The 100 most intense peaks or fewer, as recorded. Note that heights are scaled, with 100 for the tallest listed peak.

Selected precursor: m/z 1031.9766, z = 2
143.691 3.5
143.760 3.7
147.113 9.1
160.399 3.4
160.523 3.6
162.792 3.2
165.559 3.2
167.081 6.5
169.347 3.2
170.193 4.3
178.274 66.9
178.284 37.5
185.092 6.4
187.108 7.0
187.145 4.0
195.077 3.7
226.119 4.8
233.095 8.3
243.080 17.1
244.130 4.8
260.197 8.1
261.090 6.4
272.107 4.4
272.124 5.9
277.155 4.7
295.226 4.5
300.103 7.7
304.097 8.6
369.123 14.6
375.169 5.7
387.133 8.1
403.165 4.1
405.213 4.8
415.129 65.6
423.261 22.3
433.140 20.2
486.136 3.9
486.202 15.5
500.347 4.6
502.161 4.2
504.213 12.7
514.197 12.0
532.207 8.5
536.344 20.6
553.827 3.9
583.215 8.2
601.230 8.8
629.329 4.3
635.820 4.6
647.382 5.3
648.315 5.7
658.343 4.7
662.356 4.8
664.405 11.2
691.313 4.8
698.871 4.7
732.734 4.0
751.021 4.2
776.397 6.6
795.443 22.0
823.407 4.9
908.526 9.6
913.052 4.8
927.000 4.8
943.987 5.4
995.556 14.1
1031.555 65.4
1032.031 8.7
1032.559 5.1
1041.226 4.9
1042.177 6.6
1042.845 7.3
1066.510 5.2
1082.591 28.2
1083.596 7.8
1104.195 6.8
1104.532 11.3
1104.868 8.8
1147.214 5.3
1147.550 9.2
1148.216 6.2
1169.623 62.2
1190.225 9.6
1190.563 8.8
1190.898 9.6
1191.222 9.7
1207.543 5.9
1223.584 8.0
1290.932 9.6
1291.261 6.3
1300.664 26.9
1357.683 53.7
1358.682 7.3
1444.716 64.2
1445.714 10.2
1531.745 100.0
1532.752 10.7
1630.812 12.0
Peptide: EMGDVSSGMSSSIMQLYLK [very high]
Theoretical neutral mass: 2061.9421 Da
Precursor mass error: -1.7 ppm
Measured neutral mass: 2061.939 Da
Order not fixed by the main ion series: E1-M2, G3-D4
Peak assignments:
147.113	y1
187.108	internal VS
233.095	a2
243.080	b2-H2O
260.197	y2
261.090	b2
272.124	internal GDV
277.155	internal LY
300.103	b3-H2O
304.097	internal MGD
403.165	internal MGDV
405.213	internal QLY
415.129	b4-H2O
423.261	y3
433.140	b4
504.213	a5
514.197	b5-H2O
532.207	b5
536.344	y4
601.230	b6-H2O
647.382	y5-NH3
664.405	y5
795.443	y6
908.526	y7
995.556	y8
1082.591	y9
1083.596	y9 iso1
1169.623	y10
1300.664	y11
1357.683	y12
1358.682	y12 iso1
1444.716	y13
1445.714	y13 iso1
1531.745	y14
1532.752	y14 iso1
1630.812	y15

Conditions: Organisms in this study: Homo sapiens and Mus musculus. Recorded for this sample: genotype: JMJD5 catalytically dead mutant. The proteins underwent trypsin digestion. MS2 spectra: HCD, acquired on Orbitrap Fusion Lumos.